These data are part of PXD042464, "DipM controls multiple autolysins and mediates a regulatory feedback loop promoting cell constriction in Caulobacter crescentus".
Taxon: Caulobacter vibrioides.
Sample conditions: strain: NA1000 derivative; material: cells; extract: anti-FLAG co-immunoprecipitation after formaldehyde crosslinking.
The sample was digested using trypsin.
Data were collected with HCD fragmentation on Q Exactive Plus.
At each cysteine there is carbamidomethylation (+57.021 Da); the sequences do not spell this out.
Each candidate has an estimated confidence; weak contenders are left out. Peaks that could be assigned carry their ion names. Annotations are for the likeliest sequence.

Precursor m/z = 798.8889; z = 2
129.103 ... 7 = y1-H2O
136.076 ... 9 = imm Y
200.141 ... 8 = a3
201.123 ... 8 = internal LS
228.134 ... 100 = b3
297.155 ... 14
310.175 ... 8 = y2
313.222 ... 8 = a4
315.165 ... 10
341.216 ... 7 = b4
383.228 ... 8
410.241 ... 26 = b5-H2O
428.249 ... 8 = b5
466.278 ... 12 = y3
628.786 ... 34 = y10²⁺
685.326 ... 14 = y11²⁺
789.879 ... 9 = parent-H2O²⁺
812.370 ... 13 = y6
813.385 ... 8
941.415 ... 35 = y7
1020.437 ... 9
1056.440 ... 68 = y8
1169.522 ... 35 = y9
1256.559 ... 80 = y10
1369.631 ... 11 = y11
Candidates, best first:
  GGLLSLDEACDRYK [99%]
Modified residues: only the fixed ones; Error: +1.2 ppm; Intensity explained: 91%; Bonds covered: 8 of 13; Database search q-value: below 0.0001; Source protein: CtrA inhibitory protein SciP (sciP, A0A0H3C507); Location: 50-63; Organism: Caulobacter vibrioides; Neutral mass: 1595.763 Da